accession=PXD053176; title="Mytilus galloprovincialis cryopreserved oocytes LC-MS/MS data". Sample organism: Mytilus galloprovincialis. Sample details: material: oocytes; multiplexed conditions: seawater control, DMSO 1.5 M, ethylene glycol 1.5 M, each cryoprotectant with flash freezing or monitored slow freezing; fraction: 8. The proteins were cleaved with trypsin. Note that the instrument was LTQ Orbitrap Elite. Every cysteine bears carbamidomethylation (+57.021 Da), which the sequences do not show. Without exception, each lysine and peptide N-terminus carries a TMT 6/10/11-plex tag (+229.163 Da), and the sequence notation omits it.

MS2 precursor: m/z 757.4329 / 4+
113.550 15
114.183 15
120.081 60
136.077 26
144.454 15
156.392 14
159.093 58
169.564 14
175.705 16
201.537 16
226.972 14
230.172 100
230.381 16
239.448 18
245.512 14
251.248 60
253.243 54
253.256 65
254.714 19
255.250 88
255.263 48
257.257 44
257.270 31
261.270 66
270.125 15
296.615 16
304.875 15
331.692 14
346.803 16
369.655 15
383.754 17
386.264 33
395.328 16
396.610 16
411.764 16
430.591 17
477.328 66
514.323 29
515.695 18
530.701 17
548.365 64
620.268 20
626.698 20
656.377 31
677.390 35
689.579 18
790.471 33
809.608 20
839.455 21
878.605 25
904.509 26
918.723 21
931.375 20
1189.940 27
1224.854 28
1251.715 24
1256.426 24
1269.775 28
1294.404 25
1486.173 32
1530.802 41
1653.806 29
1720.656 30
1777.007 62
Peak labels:
y2 +TK	477.328
y3 +A	548.365
b2 +GV	386.264
b3 +Q	514.323
b4 +Y	677.390
b5 +L	790.471
b6 +N	904.509
b12	1777.007
immonium F	120.081
immonium Y	136.077
immonium W	159.093
intact tag	230.172
Hits:
#1 GVQYLNEIKDSAIAGFQWATK 0.90
Modifications: only the fixed ones
Elemental formula: C131[13C]12H223N30[15N]3O38
Error: +5.9 ppm
Intensity explained: 31%
Backbone bonds with an ion: 8 of 20
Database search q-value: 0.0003
Protein: Elongation factor 2 (MGAL_10B026869, A0A8B6EYD8)
Position in protein: 652-672
Organism: Mytilus galloprovincialis
Measured neutral mass: 3025.702 Da
Order not fixed by the main ion series: G1-V2, E7-A12, I13-W18, T20-K21